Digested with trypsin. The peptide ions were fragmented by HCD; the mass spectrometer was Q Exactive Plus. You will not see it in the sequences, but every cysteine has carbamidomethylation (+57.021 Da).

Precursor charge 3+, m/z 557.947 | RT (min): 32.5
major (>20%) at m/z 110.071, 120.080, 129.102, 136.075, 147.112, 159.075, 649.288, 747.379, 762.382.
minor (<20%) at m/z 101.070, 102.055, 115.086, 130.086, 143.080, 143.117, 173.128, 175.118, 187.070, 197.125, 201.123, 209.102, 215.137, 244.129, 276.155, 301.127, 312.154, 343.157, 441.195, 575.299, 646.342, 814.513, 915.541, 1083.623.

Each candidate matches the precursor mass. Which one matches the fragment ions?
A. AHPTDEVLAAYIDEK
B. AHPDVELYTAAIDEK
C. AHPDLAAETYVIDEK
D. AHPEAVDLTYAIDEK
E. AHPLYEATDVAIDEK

B
b and y ions matched: 3 for A, 8 for B, 3 for C, 4 for D and 4 for E.

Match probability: 0.99
Explained peaks: {"102.055": "immonium E", "110.071": "immonium H", "115.086": "internal AA-CO", "129.102": "y1-H2O", "130.086": "y1-NH3", "136.075": "immonium Y", "143.080": "internal AA", "147.112": "y1", "209.102": "b2", "244.129": "internal TAA", "276.155": "y2", "312.154": "internal PDV", "441.195": "internal PDVE", "575.299": "y5", "646.342": "y6", "649.288": "b6", "747.379": "y7", "762.382": "b7"}